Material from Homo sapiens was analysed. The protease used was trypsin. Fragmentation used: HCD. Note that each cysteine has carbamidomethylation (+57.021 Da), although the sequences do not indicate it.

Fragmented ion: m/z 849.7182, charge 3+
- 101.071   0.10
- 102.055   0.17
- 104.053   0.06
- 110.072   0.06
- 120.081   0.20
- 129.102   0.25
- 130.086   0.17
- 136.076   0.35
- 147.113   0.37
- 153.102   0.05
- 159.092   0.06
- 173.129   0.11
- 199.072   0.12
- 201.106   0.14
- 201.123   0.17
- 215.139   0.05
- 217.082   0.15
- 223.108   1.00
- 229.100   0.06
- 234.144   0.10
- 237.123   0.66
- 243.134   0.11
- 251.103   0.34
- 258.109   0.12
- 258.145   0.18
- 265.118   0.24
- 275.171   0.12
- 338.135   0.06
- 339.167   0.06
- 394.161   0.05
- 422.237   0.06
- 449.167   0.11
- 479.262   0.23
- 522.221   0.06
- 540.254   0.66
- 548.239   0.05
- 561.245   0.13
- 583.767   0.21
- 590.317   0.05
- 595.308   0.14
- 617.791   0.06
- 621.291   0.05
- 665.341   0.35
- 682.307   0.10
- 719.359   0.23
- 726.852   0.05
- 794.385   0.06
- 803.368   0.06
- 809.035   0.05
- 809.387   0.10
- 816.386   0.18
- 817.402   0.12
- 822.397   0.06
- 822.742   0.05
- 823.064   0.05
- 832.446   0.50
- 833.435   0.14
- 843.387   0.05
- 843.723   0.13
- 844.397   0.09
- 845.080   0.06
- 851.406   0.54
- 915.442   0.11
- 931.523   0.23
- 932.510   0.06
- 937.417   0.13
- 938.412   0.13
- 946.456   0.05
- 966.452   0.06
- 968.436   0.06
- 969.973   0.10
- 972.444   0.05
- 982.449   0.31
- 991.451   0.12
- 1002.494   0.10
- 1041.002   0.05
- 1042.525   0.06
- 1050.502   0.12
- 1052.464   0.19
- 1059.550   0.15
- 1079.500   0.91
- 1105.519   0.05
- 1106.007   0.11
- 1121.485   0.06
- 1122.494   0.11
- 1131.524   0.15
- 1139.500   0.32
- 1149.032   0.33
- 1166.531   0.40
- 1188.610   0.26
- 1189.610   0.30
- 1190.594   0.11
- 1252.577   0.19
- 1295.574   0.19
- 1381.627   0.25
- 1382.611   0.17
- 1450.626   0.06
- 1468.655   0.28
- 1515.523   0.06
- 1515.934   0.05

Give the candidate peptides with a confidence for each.
SYSEVSRNESLESPMGEWGFQK, 99%

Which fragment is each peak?
147.113 y1 | 275.171 y2 | 422.237 y3 | 479.262 y4 | 665.341 y5 | 794.385 y6 | 851.406 y7 | 982.449 y8 | 1079.500 y9 | 540.254 y9^2+ | 1166.531 y10 | 583.767 y10^2+ | 1295.574 y11 | 991.451 y17^2+ | 1041.002 y18^2+ | 1105.519 y19^2+ | 1149.032 y20^2+ | 251.103 b2 | 338.135 b3 | 809.387 b7 | 1052.464 b9 | 1139.500 b10 | 1252.577 b11 | 1381.627 b12 | 1468.655 b13 | 129.102 y1-18 | 130.086 y1-17 | 258.145 y2-17 | 449.167 b4-18 | 548.239 b5-18 | 1121.485 b10-18 | 561.245 b10-18^2+ | 617.791 b11-18^2+ | 682.307 b12-18^2+ | 223.108 a2 | 843.723 parent-18^3+ | 173.129 internal SL-28 | 199.072 internal SE-18 | 201.106 internal PM-28 | 201.123 internal SL | 215.139 internal LE-28 | 217.082 internal SE | 229.100 internal PM | 243.134 internal LE | 101.071 imm Q | 102.055 imm E | 104.053 imm M | 120.081 imm F | 136.076 imm Y | 159.092 imm W

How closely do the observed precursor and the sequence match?
The mass error is -2.2 ppm, as the calculated m/z is 849.7201.

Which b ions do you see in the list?
b2, b3, b7, b9, b10, b11, b12 and b13.

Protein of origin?
Starch-binding domain-containing protein 1 (STBD1, O95210), residues 136 to 157.

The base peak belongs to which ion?
The annotation at m/z 223.108 is a2, which stands for the first 2 residues (SY), charge 1+, minus CO.